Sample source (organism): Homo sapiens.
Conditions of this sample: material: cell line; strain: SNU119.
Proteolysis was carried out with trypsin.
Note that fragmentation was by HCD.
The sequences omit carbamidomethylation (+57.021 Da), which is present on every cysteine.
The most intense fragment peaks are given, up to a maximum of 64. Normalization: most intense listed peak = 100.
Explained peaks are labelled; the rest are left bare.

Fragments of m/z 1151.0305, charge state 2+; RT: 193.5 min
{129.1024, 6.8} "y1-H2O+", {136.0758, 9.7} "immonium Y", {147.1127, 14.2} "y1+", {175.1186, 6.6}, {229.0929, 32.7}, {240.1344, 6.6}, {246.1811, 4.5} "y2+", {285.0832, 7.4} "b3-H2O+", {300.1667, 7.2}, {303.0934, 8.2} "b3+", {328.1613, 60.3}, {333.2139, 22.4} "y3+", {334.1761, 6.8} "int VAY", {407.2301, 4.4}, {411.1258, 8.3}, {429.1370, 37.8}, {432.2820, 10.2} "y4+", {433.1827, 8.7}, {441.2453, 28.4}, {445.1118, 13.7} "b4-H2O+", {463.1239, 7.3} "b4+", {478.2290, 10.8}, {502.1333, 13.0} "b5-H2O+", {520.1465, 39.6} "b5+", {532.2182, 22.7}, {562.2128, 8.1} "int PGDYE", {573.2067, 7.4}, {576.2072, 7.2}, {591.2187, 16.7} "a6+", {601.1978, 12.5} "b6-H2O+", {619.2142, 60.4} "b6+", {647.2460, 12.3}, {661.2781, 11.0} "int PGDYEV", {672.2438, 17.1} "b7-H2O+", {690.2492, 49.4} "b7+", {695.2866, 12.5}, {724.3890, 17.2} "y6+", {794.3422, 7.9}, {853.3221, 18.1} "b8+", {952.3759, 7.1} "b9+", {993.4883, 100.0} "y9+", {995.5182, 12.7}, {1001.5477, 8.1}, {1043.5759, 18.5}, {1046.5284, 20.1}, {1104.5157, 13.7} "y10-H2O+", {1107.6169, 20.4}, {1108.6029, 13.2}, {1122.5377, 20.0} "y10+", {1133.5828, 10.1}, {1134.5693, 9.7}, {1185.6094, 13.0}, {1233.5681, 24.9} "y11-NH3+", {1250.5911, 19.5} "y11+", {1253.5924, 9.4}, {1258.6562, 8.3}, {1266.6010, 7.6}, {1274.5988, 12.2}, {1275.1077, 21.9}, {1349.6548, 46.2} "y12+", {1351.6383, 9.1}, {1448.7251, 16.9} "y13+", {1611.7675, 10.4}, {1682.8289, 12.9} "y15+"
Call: (carb)-DGSCGVAYVVQEPGDYEVSVK
Conf.: 0.99
Mods: carbamylation on the N-terminus
Elemental formula: C98H149N25O37S
Calculated monoisotopic mass: 2300.0267 Da
Error: +8.6 ppm
Share of listed intensity explained: 57%
Bond coverage: 15 of 20
From protein: Filamin-A (FLNA, P21333)
Residues: 2290-2310